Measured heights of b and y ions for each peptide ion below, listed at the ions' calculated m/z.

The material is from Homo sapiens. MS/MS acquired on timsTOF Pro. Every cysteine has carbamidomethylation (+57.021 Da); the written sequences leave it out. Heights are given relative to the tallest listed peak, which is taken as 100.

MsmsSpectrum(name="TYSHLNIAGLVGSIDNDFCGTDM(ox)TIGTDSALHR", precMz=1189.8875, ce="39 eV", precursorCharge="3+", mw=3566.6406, moz=[489.209,496.299,583.331,602.293,716.336,828.423,856.427,957.479,1013.933,1070.563,1071.447,1118.521,1200.016,1217.594,1334.603], y=[72,11,52,28,36,48,100,88,95,35,34,64,11,85,88], label=["b4+","y4+","y5+","b5+","b6+","b16++","y8+","b9+","y18++","b10+","y19++","b21++","y22++","y11+","y25++"])

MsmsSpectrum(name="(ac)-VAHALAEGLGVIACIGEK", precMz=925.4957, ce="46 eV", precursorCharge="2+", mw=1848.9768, moz=[276.155,333.177,350.182,421.219,446.261,534.303,605.341,606.292,677.329,734.383,790.413,791.405,889.481,904.489,946.503,961.510,1059.587,1060.579,1116.608,1173.663,1245.651,1316.688,1429.772,1500.809], y=[72,47,86,54,100,40,78,58,88,74,36,61,15,15,20,16,15,19,18,8,7,8,31,8], label=["y2+","y3+","b3+","b4+","y4+","b5+","b6+","y5+","y6+","b7+","y7+","b8+","y8+","b9+","y9+","b10+","y10+","b11+","y11+","b12+","y12+","y13+","y14+","y15+"])

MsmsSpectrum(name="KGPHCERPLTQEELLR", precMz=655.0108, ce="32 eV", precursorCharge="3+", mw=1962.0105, moz=[401.287,420.235,530.330,549.811,580.266,588.801,627.862,652.830,659.372,692.383,709.309,717.351,772.398,781.873,787.431,838.415,840.928,888.479,889.454,894.957,917.965,1001.563,1098.615], y=[14,18,32,55,35,26,39,39,40,31,6,70,100,32,46,44,32,16,49,28,80,25,13], label=["y3+","b4+","y4+","y9++","b5+","b10++","y10++","b11++","y5+","y11++","b6+","b12++","y12++","b13++","y6+","b14++","y13++","y7+","y14++","b15++","y15++","y8+","y9+"])

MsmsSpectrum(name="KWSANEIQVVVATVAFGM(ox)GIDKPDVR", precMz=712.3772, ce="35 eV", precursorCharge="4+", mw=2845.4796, moz=[274.187,358.672,389.214,402.214,415.214,450.251,473.251,479.243,486.267,523.769,528.777,552.279,578.311,587.294,614.362,625.814,627.846,661.332,663.364,710.866,713.888,716.336,729.389,761.390,796.909,829.420,842.473,846.443,895.977,899.495,945.511,957.479,1009.541,1046.530,1056.547,1059.556,1103.551,1155.616,1187.625,1250.620,1321.657,1592.810], y=[57,24,32,10,39,25,26,43,48,28,56,36,49,38,50,100,22,32,12,42,56,76,26,52,24,44,20,80,40,27,23,24,25,25,56,22,27,4,12,17,15,19], label=["y2+","b6++","y3+","b3+","b7++","y8++","b4+","b8++","y4+","y9++","b9++","y10++","b10++","b5+","y5+","y11++","b11++","y12++","b12++","y13++","b13++","b6+","y6+","y14++","y15++","b7+","y7+","y16++","y17++","y8+","y18++","b8+","y19++","y9+","b9+","b20++","y10+","b10+","y22++","y11+","y12+","y15+"])

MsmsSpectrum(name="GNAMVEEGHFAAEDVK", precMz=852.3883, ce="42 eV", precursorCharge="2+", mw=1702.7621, moz=[243.109,246.181,361.208,374.149,473.218,490.251,561.288,602.260,632.325,731.303,779.393,788.324,916.452,925.383,973.474,1072.452,1102.516,1143.489,1231.559,1330.627,1343.568,1461.668], y=[80,100,53,80,60,42,54,22,55,59,37,22,28,22,43,7,39,30,61,17,27,40], label=["b3+","y2+","y3+","b4+","b5+","y4+","y5+","b6+","y6+","b7+","y7+","b8+","y8+","b9+","y9+","b10+","y10+","b11+","y11+","y12+","b13+","y13+"])

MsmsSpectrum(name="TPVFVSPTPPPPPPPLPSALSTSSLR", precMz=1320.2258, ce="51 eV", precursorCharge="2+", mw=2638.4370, moz=[298.176,375.235,445.245,544.313,631.345,728.398,763.431,829.445,921.500,926.498,1018.553,1023.551,1120.604,1325.742], y=[50,15,65,30,89,43,31,100,83,15,65,54,12,49], label=["b3+","y3+","b4+","b5+","b6+","b7+","y7+","b8+","y9+","b9+","y10+","b10+","b11+","y13+"])

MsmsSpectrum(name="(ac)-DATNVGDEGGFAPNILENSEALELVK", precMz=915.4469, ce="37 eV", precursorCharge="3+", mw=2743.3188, moz=[330.130,359.265,444.173,488.308,543.241,600.262,601.392,622.840,672.429,715.289,784.930,801.472,820.449,844.332,888.504,901.353,922.494,951.004,958.375,1002.547,1015.526,1073.039,1101.550,1105.443,1131.589,1151.084,1176.480,1244.673,1258.629,1357.757], y=[43,37,75,23,74,46,59,68,46,52,100,39,62,10,28,57,54,75,52,44,59,53,52,29,37,46,32,25,39,11], label=["b3+","y3+","b4+","y4+","b5+","b6+","y5+","y11++","y6+","b7+","y14++","y7+","y15++","b8+","y8+","b9+","y17++","y18++","b10+","y9+","y19++","y20++","y21++","b11+","y10+","y22++","b12+","y11+","y24++","y12+"])

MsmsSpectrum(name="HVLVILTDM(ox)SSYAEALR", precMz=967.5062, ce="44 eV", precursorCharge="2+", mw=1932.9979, moz=[237.135,288.203,350.219,359.240,449.287,488.283,559.320,562.371,675.455,722.383,776.503,809.415,891.530,896.447,1043.483,1125.597,1158.510,1259.557,1372.641,1584.794], y=[26,14,100,17,46,12,8,60,62,17,14,24,29,6,40,12,38,12,20,5], label=["b2+","y2+","b3+","y3+","b4+","y4+","y5+","b5+","b6+","y6+","b7+","y7+","b8+","y8+","y9+","b10+","y10+","y11+","y12+","y14+"])

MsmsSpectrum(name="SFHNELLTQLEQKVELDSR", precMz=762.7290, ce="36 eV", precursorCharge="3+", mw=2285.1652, moz=[235.108,262.151,372.167,377.178,421.214,423.738,471.738,486.210,490.262,535.767,608.830,615.252,619.305,656.830,718.373,723.383,728.336,779.925,834.441,836.467,841.420,846.468,942.468,955.505,958.010,974.527,1013.018,1026.540,1056.534,1070.526,1103.569,1183.611,1312.653,1344.712], y=[90,64,50,52,45,36,55,82,73,94,62,59,57,69,90,98,63,69,100,49,41,50,44,32,78,50,78,35,22,37,33,39,9,45], label=["b2+","y2+","b3+","y3+","b7++","y7++","b8++","b4+","y4+","b9++","y10++","b5+","y5+","b11++","y6+","y12++","b6+","y13++","b14++","y14++","b7+","y7+","b8+","b16++","y16++","y8+","b17++","y17++","b18++","b9+","y9+","b10+","b11+","y11+"])

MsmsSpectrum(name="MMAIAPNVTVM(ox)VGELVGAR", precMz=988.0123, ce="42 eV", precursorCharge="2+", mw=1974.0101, moz=[263.088,303.178,334.125,402.246,447.209,515.330,518.247,615.299,644.373,701.394,800.462,828.411,947.498,1046.566,1147.614,1360.725,1457.778,1528.815], y=[49,38,71,12,21,21,74,41,45,100,18,63,41,27,11,39,28,31], label=["b2+","y3+","b3+","y4+","b4+","y5+","b5+","b6+","y6+","y7+","y8+","b8+","y9+","y10+","y11+","y13+","y14+","y15+"])

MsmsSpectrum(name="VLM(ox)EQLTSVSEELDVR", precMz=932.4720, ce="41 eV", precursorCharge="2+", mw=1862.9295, moz=[213.160,274.187,360.195,389.214,489.238,502.298,617.296,631.341,730.380,760.384,831.428,847.416,918.460,946.484,1017.529,1033.516,1134.564,1247.648,1375.706,1504.749], y=[38,45,45,33,52,76,89,29,67,100,38,91,22,45,39,33,36,13,14,32], label=["b2+","y2+","b3+","y3+","b4+","y4+","b5+","y5+","b6+","y6+","b7+","y7+","b8+","y8+","b9+","y9+","y10+","y11+","y12+","y13+"])

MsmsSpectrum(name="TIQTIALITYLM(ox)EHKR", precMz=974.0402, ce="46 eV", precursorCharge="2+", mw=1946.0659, moz=[215.139,303.214,343.198,440.273,444.245,557.329,569.315,628.366,716.351,741.451,829.435,854.535,955.582,992.498,1093.546,1206.630,1231.730,1319.714,1378.765,1390.751,1503.835,1604.883], y=[31,23,84,19,100,68,31,32,43,39,25,33,24,37,65,20,21,5,12,26,21,10], label=["b2+","y2+","b3+","y3+","b4+","b5+","y4+","b6+","y5+","b7+","y6+","b8+","b9+","y7+","y8+","y9+","b11+","y10+","b12+","y11+","y12+","y13+"])

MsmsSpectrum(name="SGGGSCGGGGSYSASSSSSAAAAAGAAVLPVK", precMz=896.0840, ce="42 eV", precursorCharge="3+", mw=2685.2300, moz=[343.234,346.136,456.318,484.300,555.386,563.188,620.209,626.424,677.231,697.461,734.252,754.482,821.284,825.519,896.556,967.594,984.348,1038.631,1071.380,1091.043,1142.417,1229.449,1316.481], y=[100,33,38,32,22,30,20,18,21,14,33,41,29,27,34,38,21,40,6,20,37,6,14], label=["y3+","b5+","y4+","y11++","y5+","b7+","b8+","y6+","b9+","y7+","b10+","y8+","b11+","y9+","y10+","y11+","b12+","y12+","b13+","y26++","b14+","b15+","b16+"])